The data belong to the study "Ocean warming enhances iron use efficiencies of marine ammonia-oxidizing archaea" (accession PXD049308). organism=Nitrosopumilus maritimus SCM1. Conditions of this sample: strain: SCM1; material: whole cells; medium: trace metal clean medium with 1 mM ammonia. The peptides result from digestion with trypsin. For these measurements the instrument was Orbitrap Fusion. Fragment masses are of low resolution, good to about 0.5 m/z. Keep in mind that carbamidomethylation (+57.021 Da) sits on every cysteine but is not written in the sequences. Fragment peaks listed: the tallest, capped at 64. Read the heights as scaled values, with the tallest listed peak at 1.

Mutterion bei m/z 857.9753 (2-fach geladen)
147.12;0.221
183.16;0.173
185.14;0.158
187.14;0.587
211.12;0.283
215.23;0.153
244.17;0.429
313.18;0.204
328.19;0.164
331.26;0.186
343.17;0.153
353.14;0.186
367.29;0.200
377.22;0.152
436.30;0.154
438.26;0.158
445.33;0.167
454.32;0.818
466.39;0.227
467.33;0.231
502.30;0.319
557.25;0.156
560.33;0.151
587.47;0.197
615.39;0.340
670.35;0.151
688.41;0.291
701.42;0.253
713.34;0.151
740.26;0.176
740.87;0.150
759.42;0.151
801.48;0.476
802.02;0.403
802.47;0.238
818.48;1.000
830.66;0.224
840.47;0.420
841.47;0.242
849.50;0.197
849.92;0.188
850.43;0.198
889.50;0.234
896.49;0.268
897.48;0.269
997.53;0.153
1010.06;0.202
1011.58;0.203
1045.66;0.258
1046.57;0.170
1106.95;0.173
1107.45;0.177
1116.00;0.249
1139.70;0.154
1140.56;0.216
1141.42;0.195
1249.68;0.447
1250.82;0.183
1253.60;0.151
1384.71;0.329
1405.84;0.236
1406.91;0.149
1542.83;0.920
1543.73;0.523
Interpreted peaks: 147.12 y1 | 701.42 y6 | 802.47 y7 | 889.50 y8 | 445.33 y8++ | 1045.66 y10 | 1249.68 y12 | 1405.84 y14 | 801.48 y16++ | 211.12 b2 | 367.29 b4 | 466.39 b5 | 670.35 b7 | 183.16 a2 | 438.26 a5 | 1046.57 y10 isotope | 1250.82 y12 isotope | 1406.91 y14 isotope
Call: IPVGVGFGVSTPDDVKK
How sure: near certain
Competing matches: none
Formula: C78H127N19O24; Theoretical neutral mass: 1713.9301 Da; Precursor error: +3.4 ppm; Matched intensity: 25%; Backbone bonds with an ion: 10 of 16; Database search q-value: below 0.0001; Protein: Tryptophan synthase alpha chain (trpA, A9A2A1); Location: 206-222; Protein's organism: Nitrosopumilus maritimus; Neutral mass: 1713.936 Da; Order not fixed by the main ion series: G6-F7, G8-V9, P12-K16